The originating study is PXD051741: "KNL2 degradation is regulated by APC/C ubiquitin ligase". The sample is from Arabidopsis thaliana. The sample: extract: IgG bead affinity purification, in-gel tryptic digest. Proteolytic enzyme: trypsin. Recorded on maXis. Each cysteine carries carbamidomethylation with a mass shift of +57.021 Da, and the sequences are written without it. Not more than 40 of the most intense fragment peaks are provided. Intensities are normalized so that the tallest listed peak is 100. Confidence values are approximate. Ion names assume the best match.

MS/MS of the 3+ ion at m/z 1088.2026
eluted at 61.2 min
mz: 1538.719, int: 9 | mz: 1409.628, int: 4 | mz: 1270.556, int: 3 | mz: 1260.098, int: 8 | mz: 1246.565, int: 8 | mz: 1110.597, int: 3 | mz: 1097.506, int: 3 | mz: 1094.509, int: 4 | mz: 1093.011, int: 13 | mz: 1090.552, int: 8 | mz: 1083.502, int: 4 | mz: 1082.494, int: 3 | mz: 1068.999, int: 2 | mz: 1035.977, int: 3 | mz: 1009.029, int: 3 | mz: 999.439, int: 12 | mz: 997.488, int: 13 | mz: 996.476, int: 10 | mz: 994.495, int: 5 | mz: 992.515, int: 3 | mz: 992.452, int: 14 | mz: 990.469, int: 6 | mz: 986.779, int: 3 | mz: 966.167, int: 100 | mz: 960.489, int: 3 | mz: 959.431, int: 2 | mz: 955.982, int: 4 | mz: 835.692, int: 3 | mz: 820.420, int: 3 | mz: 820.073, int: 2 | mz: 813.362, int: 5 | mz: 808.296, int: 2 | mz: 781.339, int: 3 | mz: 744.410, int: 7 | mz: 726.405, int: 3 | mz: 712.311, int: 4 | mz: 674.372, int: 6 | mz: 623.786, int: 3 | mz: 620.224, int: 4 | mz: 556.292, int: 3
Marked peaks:
1260.098  y25++
1246.565  y12
744.410  b7
1409.628  y13
726.405  b7-H2O
623.786  y12++
1110.597  b11-H2O
Best hit: TLSSLELPSSLPVASGQSVYPLDGGSSSENQR (0.60)
Precursor neutral mass: 3261.586 Da